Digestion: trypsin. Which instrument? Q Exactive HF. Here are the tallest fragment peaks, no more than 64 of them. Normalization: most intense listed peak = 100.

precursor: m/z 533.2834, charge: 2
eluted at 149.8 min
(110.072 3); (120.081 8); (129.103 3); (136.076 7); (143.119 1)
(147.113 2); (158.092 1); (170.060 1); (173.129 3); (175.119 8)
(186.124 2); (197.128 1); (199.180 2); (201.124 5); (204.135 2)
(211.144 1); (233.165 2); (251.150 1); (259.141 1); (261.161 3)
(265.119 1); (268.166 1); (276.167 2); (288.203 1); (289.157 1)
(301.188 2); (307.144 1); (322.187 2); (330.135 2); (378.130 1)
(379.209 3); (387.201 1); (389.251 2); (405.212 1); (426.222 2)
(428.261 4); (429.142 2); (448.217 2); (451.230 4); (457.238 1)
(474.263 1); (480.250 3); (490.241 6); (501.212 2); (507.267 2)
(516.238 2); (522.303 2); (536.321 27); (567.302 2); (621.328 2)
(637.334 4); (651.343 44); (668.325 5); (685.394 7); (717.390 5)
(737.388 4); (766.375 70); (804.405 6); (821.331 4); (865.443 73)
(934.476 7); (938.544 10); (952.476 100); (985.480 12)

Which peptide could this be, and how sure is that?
{"LSVDDFLTR": "almost certain"}

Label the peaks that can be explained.
175.12 (y1); 276.17 (y2); 389.25 (y3); 536.32 (y4); 651.34 (y5); 766.38 (y6); 865.44 (y7); 952.48 (y8); 201.12 (b2); 158.09 (y1-NH3); 259.14 (y2-NH3); 173.13 (a2); 233.17 (FL-CO internal); 261.16 (FL internal); 378.13 (DDF internal); 120.08 (Imm-F)